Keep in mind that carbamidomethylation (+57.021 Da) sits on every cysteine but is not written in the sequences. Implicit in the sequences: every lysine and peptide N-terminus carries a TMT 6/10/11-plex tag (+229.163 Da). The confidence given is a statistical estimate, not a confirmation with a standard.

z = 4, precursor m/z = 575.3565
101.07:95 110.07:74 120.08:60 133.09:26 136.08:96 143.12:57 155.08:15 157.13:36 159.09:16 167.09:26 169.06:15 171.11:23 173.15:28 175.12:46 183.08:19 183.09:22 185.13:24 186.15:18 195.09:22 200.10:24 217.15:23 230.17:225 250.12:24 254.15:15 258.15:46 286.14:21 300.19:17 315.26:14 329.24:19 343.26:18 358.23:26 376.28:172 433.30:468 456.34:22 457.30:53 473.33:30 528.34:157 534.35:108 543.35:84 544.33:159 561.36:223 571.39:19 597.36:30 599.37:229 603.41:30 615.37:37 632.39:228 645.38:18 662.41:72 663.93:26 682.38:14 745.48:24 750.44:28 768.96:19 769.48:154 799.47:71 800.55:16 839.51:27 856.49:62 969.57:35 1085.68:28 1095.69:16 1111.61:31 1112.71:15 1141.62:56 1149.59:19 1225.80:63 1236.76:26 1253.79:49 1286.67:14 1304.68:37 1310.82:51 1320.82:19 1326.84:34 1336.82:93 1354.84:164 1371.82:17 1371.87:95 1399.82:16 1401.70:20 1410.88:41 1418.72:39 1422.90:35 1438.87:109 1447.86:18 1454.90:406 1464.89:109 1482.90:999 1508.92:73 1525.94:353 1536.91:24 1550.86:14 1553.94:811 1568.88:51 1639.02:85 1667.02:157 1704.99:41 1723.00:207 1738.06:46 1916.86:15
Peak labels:
  101.07 Q immonium
  155.08 PG internal
  157.13 AL-CO internal
  159.09 W immonium
  185.13 AL internal
  200.10 QA internal
  217.15 y2²⁺
  230.17 intact tag
  376.28 y1
  433.30 y2
  543.35 y3-H2O
  544.33 y3-NH3
  561.36 y3
  615.37 y4-NH3
  632.39 y4
  745.48 y5
  768.96 b10-NH3²⁺
  800.55 b3
  1225.80 a7
  1236.76 b7-NH3
  1253.79 b7
  1326.84 a8
  1336.82 b8-H2O
  1354.84 b8
  1454.90 a9
  1464.89 b9-H2O
  1482.90 b9
  1525.94 a10
  1536.91 b10-NH3
  1553.94 b10
  1639.02 a11
  1667.02 b11
  1738.06 b12
Best candidate: GKRPGWLTQALAQGK
Chance of being right: 0.99
Molecular formula: C96[13C]12H179N26[15N]3O25
Monoisotopic mass: 2297.3941 Da
Explained intensity: 64%
Protein: H-NS histone family protein (H16_B0227, Q0K4P6)
Residues: 80-94
Species: Cupriavidus necator
Measured neutral mass: 2297.397 Da
Residues whose order the peaks leave open: G1-R3, P4-L7

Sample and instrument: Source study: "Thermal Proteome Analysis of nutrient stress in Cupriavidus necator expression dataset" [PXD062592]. The sample is from Cupriavidus necator H16. Sample details: strain: H16; material: cells. Protease: trypsin. The experiment used Q Exactive as its mass spectrometer. Charge deconvolution was applied to those fragments whose charge was readable.